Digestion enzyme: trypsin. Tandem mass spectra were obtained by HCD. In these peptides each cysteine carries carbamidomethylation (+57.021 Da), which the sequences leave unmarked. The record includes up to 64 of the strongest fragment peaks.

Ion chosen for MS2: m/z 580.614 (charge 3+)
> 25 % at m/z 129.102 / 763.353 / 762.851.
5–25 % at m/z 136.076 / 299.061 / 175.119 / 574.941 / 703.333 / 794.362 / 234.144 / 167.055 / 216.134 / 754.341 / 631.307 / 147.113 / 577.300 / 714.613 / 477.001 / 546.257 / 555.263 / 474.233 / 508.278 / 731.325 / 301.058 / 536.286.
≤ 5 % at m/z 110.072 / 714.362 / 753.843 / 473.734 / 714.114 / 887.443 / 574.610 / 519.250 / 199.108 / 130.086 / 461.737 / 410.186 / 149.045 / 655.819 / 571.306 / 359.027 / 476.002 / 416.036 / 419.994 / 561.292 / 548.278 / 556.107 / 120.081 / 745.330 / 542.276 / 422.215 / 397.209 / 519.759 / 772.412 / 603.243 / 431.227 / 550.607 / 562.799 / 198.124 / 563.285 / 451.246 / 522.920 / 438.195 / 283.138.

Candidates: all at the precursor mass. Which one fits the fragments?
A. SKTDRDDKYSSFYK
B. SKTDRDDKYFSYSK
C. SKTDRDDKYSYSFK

B fits best.

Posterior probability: 99%
Marked peaks:
129.102 y1-H2O+
763.353 y12++ isotope
762.851 y12++
136.076 immonium Y
574.941 parent-NH3+++
703.333 b6+
234.144 y2+
216.134 b2+
754.341 y12-NH3++
631.307 y5+
147.113 y1+
546.257 b9-H2O++
555.263 b9++
753.843 b12++
473.734 b8++
574.610 parent-H2O+++
519.250 y8++
199.108 y3++
130.086 y1-NH3+
461.737 y7++
120.081 immonium F
745.330 b12-NH3++
397.209 y3+
198.124 b2-H2O+